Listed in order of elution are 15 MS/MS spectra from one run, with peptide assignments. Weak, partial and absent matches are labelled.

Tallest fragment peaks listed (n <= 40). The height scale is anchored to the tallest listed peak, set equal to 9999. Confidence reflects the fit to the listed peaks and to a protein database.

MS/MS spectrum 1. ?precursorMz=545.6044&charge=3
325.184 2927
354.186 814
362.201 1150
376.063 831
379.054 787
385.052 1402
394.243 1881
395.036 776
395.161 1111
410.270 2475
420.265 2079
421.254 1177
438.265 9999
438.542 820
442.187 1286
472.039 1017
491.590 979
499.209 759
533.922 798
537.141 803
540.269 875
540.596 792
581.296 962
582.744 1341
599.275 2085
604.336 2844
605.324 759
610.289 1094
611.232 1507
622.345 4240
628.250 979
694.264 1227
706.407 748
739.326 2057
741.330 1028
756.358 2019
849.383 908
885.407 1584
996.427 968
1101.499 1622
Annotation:
m/z 438.265: b4
m/z 622.345: b6
m/z 325.184: b3
m/z 604.336: b6-18
m/z 599.275: y10^2
m/z 739.326: y6-17
m/z 756.358: y6
m/z 885.407: y7
m/z 442.187: PSQE internal
m/z 362.201: y3
m/z 610.289: y5-18
m/z 996.427: y8-17
m/z 605.324: b6-17
Interpretation: QIT(-h2o)IPSQEQEHSQK
Confidence in the match: speculative, 35%
Other possibilities: none close
Neutral mass: 1633.791 Da

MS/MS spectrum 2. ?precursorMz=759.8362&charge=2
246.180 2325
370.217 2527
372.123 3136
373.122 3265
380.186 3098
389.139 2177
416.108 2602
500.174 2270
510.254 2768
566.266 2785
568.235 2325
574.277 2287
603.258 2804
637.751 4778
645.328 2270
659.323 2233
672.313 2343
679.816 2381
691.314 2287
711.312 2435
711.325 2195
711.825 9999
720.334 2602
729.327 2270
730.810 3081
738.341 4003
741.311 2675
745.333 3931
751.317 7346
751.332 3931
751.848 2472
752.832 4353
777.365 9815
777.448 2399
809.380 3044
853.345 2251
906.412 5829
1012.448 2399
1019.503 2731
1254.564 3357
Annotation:
m/z 777.365: y6
m/z 906.412: y7
m/z 751.332: p-17^2
m/z 372.123: b3
m/z 380.186: y6-18^2
m/z 510.254: y8^2
m/z 1019.503: y8
m/z 679.816: y11-17^2
m/z 574.277: y9^2
m/z 500.174: b4
Interpretation: C(pyrocam)LDQLESEKEER
Confidence in the match: tentative, 40%
Other possibilities: none close
Neutral mass: 1517.658 Da

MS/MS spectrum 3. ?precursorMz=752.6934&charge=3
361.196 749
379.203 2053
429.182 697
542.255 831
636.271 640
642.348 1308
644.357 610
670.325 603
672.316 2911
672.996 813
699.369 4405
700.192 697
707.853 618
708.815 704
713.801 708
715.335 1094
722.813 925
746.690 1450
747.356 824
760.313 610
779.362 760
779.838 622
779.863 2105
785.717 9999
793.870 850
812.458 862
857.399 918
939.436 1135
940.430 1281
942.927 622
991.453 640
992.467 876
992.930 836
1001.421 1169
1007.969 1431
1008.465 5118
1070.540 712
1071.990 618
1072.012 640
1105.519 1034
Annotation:
m/z 699.369: y7
m/z 672.316: y18^3
m/z 379.203: b3
m/z 746.690: p-18^3
m/z 1007.969: y18^2
m/z 642.348: y6
m/z 1001.421: b8
m/z 939.436: y17^2
m/z 722.813: b12^2
m/z 812.458: y8
m/z 793.870: y15^2
m/z 779.362: b13^2
m/z 361.196: b3-18
m/z 1070.540: y10
m/z 713.801: b12-18^2
m/z 429.182: QHY internal
m/z 991.453: b18^2
m/z 1072.012: y19^2
m/z 670.325: b5
Interpretation: LQHYQESDKGEELGPGNVQK
Confidence in the match: firm, 99%
Other possibilities: none close
Mods: none; Neutral mass: 2255.058 Da

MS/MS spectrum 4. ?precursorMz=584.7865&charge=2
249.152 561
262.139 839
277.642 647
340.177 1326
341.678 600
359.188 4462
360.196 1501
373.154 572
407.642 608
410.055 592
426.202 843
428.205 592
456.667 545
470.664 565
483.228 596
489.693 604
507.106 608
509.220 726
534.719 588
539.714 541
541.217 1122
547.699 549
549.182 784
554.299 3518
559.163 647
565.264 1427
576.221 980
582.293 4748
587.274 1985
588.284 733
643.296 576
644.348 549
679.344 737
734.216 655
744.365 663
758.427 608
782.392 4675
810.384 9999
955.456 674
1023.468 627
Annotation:
m/z 810.384: b8
m/z 582.293: b6
m/z 782.392: a8
m/z 359.188: y3
m/z 554.299: a6
m/z 587.274: y5
m/z 565.264: b6-17
m/z 340.177: b7^2
m/z 426.202: b4
m/z 262.139: y2
m/z 679.344: b7
m/z 955.456: y9
m/z 483.228: b5
Interpretation: GRPDGVPMPDK
Confidence in the match: firm, 99%
Other possibilities: none close
Mods: none; Neutral mass: 1167.558 Da

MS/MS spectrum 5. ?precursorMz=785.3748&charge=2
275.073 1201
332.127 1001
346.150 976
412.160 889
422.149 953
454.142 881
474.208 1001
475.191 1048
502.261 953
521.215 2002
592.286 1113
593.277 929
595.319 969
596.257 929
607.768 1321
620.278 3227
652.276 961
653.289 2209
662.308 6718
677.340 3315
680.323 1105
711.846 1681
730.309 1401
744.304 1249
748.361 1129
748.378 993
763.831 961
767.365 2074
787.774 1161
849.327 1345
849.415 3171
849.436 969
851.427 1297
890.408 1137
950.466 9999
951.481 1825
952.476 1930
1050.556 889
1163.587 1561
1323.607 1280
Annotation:
m/z 950.466: y9
m/z 662.308: y13^2
m/z 677.340: y6
m/z 620.278: b6
m/z 521.215: b5
m/z 711.846: y14^2
m/z 1163.587: y12
m/z 1323.607: y13
m/z 592.286: a6
m/z 748.378: y7
m/z 849.436: y8
Interpretation: FVC(cam)GGVTTASDVQTK
Confidence in the match: firm, 99%
Other possibilities: none close
Mods: carbamidomethylation on C3; Neutral mass: 1568.735 Da

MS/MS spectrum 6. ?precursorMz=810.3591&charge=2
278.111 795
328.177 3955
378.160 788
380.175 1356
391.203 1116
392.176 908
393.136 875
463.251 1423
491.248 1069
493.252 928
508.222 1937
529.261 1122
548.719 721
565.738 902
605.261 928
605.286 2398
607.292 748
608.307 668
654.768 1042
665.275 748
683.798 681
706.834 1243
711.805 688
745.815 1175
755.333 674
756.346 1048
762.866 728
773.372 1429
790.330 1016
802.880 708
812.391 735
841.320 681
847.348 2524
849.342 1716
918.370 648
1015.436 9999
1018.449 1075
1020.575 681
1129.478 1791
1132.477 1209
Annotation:
m/z 1015.436: y9
m/z 847.348: y7
m/z 605.286: b5
m/z 508.222: y9^2
m/z 1129.478: y10
m/z 773.372: b7
m/z 463.251: a4
m/z 491.248: b4
m/z 756.346: b7-17
m/z 790.330: y6
m/z 392.176: DLY internal
m/z 278.111: YN internal
m/z 812.391: b8-18
Interpretation: VDLYNPAGQQDQ(deam)DR
Confidence in the match: speculative, 30%
Other possibilities: VDLYNPAGQQ(deam)DQDR (speculative, 25%); VDLYNPAGQ(deam)QDQDR (speculative, 20%)
Same sequence; the site is what is uncertain.
Neutral mass: 1618.704 Da

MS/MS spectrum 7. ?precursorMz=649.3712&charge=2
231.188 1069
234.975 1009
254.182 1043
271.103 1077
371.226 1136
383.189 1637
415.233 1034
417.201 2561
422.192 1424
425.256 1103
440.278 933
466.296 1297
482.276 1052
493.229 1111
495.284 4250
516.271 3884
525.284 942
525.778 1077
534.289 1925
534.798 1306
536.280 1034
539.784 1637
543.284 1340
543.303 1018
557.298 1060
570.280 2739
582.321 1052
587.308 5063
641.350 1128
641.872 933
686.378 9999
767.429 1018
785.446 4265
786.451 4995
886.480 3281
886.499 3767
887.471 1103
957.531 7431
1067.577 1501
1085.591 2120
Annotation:
m/z 686.378: y8
m/z 957.531: y11
m/z 587.308: y7
m/z 785.446: y9
m/z 495.284: b5-18
m/z 516.271: y6
m/z 886.499: y10
m/z 570.280: y7-17
m/z 417.201: y5
m/z 1085.591: y12
m/z 534.289: y12-18^2
m/z 1067.577: y12-18
m/z 534.798: y12-17^2
m/z 371.226: ATVV internal
m/z 271.103: GS(-h2o)GS internal
m/z 543.303: y12^2
m/z 767.429: y9-18
Interpretation: VLQATVVAVGS(-h2o)GSK
Confidence in the match: tentative, 45%
Other possibilities: VLQATVVAVGSGS(-h2o)K (tentative, 45%)
Same sequence; the site is what is uncertain.
Neutral mass: 1296.728 Da

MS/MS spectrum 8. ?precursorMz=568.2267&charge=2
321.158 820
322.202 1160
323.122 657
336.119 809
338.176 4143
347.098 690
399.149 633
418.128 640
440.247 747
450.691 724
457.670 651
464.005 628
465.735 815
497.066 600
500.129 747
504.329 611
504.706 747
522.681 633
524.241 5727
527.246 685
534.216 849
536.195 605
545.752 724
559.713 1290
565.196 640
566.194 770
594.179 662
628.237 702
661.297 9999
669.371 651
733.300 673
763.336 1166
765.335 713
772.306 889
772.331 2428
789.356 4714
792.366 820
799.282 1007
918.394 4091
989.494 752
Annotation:
m/z 661.297: y5
m/z 524.241: y4
m/z 789.356: y6
m/z 338.176: y2
m/z 918.394: y7
m/z 772.331: y6-17
m/z 559.713: p-17^2
m/z 347.098: b3
Interpretation: GC(cam)EQHGEYR
Confidence in the match: firm, 99%
Other possibilities: none close
Mods: carbamidomethylation on C2; Neutral mass: 1134.439 Da

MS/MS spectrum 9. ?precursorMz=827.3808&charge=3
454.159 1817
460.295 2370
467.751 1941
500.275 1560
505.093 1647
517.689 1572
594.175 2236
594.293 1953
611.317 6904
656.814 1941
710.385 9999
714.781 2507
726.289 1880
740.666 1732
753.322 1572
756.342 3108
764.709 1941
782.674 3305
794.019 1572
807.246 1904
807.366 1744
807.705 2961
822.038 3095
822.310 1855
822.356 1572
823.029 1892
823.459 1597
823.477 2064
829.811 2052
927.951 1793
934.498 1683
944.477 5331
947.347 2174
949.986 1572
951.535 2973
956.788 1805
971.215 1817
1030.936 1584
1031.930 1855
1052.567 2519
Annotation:
m/z 710.385: y6
m/z 611.317: y5
m/z 756.342: y20^3
m/z 951.535: y8
m/z 1052.567: y9
m/z 714.781: b13^2
m/z 823.477: y7
m/z 594.293: y5-17
m/z 467.751: y8-17^2
m/z 934.498: y8-17
m/z 517.689: b10-18^2
Interpretation: NVASQUGKTDVNYTQLVDLHAR
Confidence in the match: tentative, 60%
Other possibilities: none close
Neutral mass: 2479.121 Da

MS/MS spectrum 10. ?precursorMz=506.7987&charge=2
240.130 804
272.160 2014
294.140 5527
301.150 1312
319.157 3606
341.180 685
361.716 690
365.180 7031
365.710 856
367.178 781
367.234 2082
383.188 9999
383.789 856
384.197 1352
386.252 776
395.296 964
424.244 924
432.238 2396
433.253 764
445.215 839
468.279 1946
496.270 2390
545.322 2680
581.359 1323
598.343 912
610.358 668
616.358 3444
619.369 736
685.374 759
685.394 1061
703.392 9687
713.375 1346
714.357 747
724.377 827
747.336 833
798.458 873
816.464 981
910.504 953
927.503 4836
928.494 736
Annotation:
m/z 319.157: y3
m/z 616.358: y6
m/z 545.322: y5
m/z 432.238: y4
m/z 468.279: b5
m/z 581.359: b6
m/z 301.150: y3-18
m/z 685.394: y7
m/z 598.343: y6-18
m/z 798.458: y8
Interpretation: LTLS(-h2o)ALIDGK
Confidence in the match: fair, 75%
Other possibilities: LT(-h2o)LSALLDGK (speculative, 15%)
Neutral mass: 1011.583 Da

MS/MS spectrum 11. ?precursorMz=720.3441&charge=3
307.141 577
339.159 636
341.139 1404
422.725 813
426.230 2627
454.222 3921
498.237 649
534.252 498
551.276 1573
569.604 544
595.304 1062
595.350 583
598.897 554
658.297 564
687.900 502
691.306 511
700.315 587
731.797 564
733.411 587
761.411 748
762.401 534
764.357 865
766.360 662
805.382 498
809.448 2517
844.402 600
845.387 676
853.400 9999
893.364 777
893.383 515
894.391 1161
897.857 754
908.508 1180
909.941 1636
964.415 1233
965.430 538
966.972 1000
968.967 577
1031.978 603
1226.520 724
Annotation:
m/z 853.400: y15^2
m/z 454.222: b4
m/z 426.230: a4
m/z 909.941: y16^2
m/z 551.276: b5
m/z 341.139: b3
m/z 595.304: PPLTAD internal
m/z 966.972: y17^2
m/z 764.357: y6
m/z 761.411: b7
m/z 1226.520: y10
m/z 844.402: y15-18^2
m/z 733.411: a7
m/z 307.141: y2
m/z 893.383: y7
m/z 534.252: b5-17
Interpretation: PENLPPLTADFAEDKDVC(cam)K
Confidence in the match: good, 90%
Other possibilities: none close
Mods: carbamidomethylation on C18; Neutral mass: 2158.010 Da

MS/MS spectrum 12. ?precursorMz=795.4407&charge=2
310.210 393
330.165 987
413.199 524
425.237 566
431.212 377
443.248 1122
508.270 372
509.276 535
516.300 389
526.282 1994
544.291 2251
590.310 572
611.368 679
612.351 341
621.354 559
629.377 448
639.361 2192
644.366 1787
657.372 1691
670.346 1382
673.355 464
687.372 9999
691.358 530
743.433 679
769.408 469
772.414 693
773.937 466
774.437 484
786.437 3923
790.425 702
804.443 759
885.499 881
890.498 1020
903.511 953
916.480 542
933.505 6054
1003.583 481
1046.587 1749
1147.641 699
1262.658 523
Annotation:
m/z 687.372: y6
m/z 933.505: y8
m/z 786.437: y7
m/z 544.291: b5
m/z 639.361: b6-18
m/z 526.282: b5-18
m/z 1046.587: y9
m/z 657.372: b6
m/z 670.346: y6-17
m/z 443.248: b4
m/z 330.165: TLD internal
m/z 903.511: b8
m/z 885.499: b8-18
m/z 804.443: b7
m/z 1147.641: y10
m/z 425.237: b4-18
m/z 916.480: y8-17
m/z 1262.658: y11
m/z 769.408: y7-17
m/z 629.377: a6
m/z 310.210: b3-18
m/z 516.300: a5
m/z 431.212: TLDT internal
Interpretation: LTLDTIFVPNTGK(carb)K
Confidence in the match: tentative, 40%
Other possibilities: none close
Neutral mass: 1588.867 Da

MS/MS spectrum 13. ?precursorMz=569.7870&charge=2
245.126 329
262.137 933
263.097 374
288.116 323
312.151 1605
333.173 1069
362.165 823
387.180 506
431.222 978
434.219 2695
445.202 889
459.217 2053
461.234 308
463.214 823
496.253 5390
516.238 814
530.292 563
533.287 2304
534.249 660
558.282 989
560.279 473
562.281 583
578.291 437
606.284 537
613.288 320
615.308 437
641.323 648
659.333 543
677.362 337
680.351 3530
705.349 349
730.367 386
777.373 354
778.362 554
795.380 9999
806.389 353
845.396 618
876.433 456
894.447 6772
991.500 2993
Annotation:
m/z 795.380: y7
m/z 894.447: y8
m/z 496.253: y9^2
m/z 680.351: y6
m/z 991.500: y9
m/z 434.219: y4
m/z 533.287: y5
m/z 459.217: b4
m/z 312.151: PVD internal
m/z 333.173: y3
m/z 558.282: PVDFV internal
m/z 431.222: a4
m/z 262.137: y2
m/z 362.165: VDF internal
m/z 463.214: DFVT internal
m/z 659.333: PVDFVT internal
m/z 606.284: b5
m/z 387.180: VTAD internal
m/z 876.433: y8-18
m/z 578.291: a5
m/z 777.373: y7-18
m/z 705.349: b6
m/z 677.362: a6
m/z 245.126: b2
m/z 288.116: TAD internal
m/z 461.234: VDFV internal
Interpretation: FPVDFVTADK
Confidence in the match: firm, 99%
Other possibilities: none close
Mods: none; Neutral mass: 1137.559 Da

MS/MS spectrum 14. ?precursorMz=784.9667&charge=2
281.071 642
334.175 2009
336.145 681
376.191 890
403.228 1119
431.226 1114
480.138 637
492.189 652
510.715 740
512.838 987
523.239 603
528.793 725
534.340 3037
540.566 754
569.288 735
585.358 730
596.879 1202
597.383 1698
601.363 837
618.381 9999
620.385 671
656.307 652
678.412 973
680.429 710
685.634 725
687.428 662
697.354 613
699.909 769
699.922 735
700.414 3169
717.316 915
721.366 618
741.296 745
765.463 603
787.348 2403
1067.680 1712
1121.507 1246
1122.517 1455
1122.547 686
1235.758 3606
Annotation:
m/z 618.381: y11^2
m/z 1235.758: y11
m/z 534.340: y9^2
m/z 334.175: b3
m/z 1067.680: y9
m/z 403.228: a4
m/z 431.226: b4
m/z 699.922: y12^2
m/z 680.429: PLKIID internal
Interpretation: GLYPAPLKIIDVVK(carb)
Confidence in the match: speculative, 25%
Other possibilities: GLYPAPLK(carb)IIDVVK (speculative, 10%)
Same sequence; the site is what is uncertain.
Neutral mass: 1567.919 Da

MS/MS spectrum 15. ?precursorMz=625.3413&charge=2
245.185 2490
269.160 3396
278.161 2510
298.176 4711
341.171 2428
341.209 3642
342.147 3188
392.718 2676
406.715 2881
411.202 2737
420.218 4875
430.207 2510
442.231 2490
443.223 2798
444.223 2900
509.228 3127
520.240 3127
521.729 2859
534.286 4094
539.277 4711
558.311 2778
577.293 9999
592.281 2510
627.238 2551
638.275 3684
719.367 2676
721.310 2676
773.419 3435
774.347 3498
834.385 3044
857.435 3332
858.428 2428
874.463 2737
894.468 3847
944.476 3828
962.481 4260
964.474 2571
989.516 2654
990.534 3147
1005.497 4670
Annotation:
m/z 577.293: b4
m/z 1005.497: b8
m/z 773.419: b6
m/z 857.435: b7-17
m/z 874.463: b7
m/z 245.185: y2
Interpretation: YLEK(carb)PVTMLL
Confidence in the match: speculative, 35%
Other possibilities: none close
Neutral mass: 1248.668 Da

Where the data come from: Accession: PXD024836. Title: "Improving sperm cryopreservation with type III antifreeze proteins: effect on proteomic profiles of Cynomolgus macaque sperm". Experimental condition: organism: Macaca fascicularis; material: sperm. The peptides result from digestion with trypsin. MS used: timsTOF Pro.